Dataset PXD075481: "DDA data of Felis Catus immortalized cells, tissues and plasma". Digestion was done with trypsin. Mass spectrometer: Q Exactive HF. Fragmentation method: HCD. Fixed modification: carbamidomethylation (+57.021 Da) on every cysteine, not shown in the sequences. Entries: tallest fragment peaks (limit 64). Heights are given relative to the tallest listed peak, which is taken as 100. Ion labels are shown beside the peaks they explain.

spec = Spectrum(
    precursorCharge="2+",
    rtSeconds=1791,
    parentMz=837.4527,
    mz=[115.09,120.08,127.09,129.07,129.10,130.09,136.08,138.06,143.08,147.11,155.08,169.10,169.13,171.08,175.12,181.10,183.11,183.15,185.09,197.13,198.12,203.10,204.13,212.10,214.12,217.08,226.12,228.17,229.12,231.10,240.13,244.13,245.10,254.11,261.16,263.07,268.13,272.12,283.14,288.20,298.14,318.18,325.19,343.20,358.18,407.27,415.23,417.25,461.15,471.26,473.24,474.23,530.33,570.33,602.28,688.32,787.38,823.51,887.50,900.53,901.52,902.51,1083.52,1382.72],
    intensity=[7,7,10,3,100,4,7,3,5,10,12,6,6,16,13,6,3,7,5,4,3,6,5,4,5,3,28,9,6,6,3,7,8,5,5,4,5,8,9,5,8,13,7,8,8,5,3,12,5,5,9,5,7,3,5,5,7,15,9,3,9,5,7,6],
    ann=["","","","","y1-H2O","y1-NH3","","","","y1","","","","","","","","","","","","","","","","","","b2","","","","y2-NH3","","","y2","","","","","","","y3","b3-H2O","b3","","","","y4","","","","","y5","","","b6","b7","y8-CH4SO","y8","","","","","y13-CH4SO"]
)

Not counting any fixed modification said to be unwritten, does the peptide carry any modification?
Yes, the peptide bears oxidation on M9.

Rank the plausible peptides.
VKDTEDVPM(ox)ILVGNK, confident

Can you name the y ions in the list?
y1, y2, y3, y4, y5 and y8.

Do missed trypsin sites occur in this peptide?
1, C-terminal to K2.

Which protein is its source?
small monomeric GTPase (RAP1A, A0ABI8A4B4), residues 103 to 117.